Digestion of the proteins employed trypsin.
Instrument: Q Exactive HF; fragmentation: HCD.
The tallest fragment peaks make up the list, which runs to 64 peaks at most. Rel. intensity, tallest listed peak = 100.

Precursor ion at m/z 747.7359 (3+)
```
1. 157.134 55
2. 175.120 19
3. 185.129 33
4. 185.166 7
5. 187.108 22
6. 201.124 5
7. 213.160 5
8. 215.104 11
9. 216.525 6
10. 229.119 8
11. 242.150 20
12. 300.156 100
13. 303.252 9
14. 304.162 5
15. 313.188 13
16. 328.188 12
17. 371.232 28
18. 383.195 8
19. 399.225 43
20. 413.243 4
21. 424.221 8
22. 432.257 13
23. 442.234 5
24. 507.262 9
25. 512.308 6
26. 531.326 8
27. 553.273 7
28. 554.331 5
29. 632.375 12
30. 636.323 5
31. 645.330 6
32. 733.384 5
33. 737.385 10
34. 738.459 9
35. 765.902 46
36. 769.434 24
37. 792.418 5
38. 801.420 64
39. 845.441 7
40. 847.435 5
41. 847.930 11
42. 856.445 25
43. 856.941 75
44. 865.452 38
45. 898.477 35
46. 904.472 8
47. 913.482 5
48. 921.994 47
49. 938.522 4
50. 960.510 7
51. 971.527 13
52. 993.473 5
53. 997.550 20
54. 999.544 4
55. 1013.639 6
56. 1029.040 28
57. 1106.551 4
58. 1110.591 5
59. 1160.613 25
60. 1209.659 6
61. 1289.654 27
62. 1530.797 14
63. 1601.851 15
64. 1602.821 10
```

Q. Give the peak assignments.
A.
* 175.120 = y1 +R
* 304.162 = y2 +E
* 432.257 = y3 +K
* 531.326 = y4 +V
* 632.375 = y5 +T
* 769.434 = y6 +H
* 898.477 = y7 +E
* 997.550 = y8 +V
* 1160.613 = y9 +Y
* 1289.654 = y10 +E
* 645.330 = y10^2
* 737.385 = y11^2 +K(prop)
* 1530.797 = y12 +G
* 765.902 = y12^2
* 801.420 = y13^2 +A
* 865.452 = y14^2 +Q
* 921.994 = y15^2 +I
* 971.527 = y16^2 +V
* 1029.040 = y17^2 +D
* 185.129 = b2 +AL
* 300.156 = b3 +D
* 399.225 = b4 +V
* 512.308 = b5 +I
* 636.323 = y10-H2O^2
* 792.418 = y13-H2O^2
* 856.445 = y14-H2O^2
* 856.941 = y14-NH3^2
* 913.482 = y15-NH3^2
* 847.435 = b15-NH3^2
* 960.510 = b17-H2O^2
* 157.134 = a2
* 371.232 = a4
* 185.166 = VI-CO internal
* 187.108 = DV-CO internal
* 201.124 = TV internal
* 213.160 = VI internal
* 215.104 = DV internal
* 229.119 = LD internal
* 242.150 = IQ internal
* 313.188 = IQA internal
* 328.188 = LDV internal
* 442.234 = AGK(prop)E internal

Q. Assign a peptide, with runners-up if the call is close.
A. ALDVIQAGK(prop)EYVEHTVKER (prob. 0.90)

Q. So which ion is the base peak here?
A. m/z 300.156 corresponds to b3, i.e. the first 3 residues (ALD), charge 1+.

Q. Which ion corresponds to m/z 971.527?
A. Ion: y16^2. m/z: 971.527. Corresponds to the last 16 residues (VIQAGKEYVEHTVKER), charge 2+.

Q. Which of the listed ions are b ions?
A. b2, b3, b4 and b5.